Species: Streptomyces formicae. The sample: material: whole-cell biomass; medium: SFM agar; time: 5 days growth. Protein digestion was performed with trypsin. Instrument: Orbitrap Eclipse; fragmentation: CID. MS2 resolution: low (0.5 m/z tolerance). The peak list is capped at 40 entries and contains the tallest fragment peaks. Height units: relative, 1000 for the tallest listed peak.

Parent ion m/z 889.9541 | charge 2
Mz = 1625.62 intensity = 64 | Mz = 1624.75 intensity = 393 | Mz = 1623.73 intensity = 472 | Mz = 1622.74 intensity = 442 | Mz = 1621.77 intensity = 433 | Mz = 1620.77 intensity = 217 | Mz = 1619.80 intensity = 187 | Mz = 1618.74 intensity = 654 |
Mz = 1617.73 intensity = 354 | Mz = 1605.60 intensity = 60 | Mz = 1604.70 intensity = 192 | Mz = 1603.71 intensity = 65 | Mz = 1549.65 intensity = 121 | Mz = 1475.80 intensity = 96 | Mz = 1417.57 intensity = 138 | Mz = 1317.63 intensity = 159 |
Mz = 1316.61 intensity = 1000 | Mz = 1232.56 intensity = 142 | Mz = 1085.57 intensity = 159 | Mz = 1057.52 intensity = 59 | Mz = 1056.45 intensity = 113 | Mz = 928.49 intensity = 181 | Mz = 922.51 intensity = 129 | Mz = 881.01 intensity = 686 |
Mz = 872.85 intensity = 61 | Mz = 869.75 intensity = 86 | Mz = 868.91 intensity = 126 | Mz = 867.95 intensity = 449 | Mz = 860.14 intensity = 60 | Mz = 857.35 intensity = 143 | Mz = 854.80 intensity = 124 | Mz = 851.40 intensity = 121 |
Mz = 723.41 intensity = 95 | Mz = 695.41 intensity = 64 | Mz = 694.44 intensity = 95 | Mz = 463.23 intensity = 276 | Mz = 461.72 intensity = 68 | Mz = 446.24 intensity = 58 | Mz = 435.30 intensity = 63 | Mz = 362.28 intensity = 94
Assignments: 446.24 [y4]; 694.44 [y6]; 857.35 [y7]; 928.49 [y8]; 1056.45 [y9]; 1316.61 [y11]; 1417.57 [y12]; 362.28 [b1]; 463.23 [b2]; 723.41 [b4]; 851.40 [b5]; 922.51 [b6]; 1085.57 [b7]; 1232.56 [b8]; 1475.80 [b11]; 1604.70 [b12]; 435.30 [a2]; 881.01 [p-H2O++]; 1317.63 [y11 iso1]; 1605.60 [b12 iso1]
Leading candidate: [TMTpro]-GTPYQAYFTAAER (very high, 99%)
Modifications: a TMTpro tag on the N-terminus | Formula: C75[13C]7H120N18[15N]2O24 | Intensity explained: 47% | Bonds covered: 10 of 12 | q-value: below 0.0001 | From protein: FAD-dependent oxidoreductase (KY5_5986c, A0A291QHP9) | Location: 377-389 | Neutral mass: 1777.894 Da